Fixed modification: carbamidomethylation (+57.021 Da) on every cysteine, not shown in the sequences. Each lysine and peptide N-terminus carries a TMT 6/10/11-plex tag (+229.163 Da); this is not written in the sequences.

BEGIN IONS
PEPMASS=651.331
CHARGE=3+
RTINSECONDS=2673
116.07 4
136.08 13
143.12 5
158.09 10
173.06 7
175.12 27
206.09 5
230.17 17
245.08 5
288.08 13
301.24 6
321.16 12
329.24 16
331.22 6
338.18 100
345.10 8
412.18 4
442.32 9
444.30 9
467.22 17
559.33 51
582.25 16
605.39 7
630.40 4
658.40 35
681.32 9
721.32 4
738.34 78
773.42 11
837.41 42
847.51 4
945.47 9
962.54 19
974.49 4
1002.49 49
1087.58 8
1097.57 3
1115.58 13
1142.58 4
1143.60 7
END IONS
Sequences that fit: {"TIDVN(deam)GDGLVGVDEYR": "99%"}
Mods: deamidation on N5
Molecular formula: C81[13C]4H135N20[15N]O31
Explained intensity: 86%
Protein match: Sarcoplasmic calcium-binding protein variant c (SCPc, A0A0B5JJZ2)
Location: 112-127
Order not shown by the fragments: G6-D7
Peaks accounted for: Y immonium at 136.08 | y1-NH3 at 158.09 | int(N(deam)G) at 173.06 | y1 at 175.12 | tag ion at 230.17 | int(DE) at 245.08 | int(N(deam)GD) at 288.08 | y2-NH3 at 321.16 | b1 at 331.22 | y2 at 338.18 | int(N(deam)GDG) at 345.10 | b2 at 444.30 | y3 at 467.22 | b3 at 559.33 | y4 at 582.25 | a4 at 630.40 | b4 at 658.40 | y5 at 681.32 | y6-NH3 at 721.32 | y6 at 738.34 | b5 at 773.42 | y7 at 837.41 | b7 at 945.47 | b8 at 1002.49 | a9 at 1087.58 | b9-H2O at 1097.57 | b9 at 1115.58

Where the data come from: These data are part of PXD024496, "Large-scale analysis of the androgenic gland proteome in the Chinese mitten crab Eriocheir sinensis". The sample originates from Eriocheir sinensis. Experimental condition: material: androgenic gland. The peptides result from digestion with trypsin. Mass spectrometer: Q Exactive HF. Fragmentation method: HCD.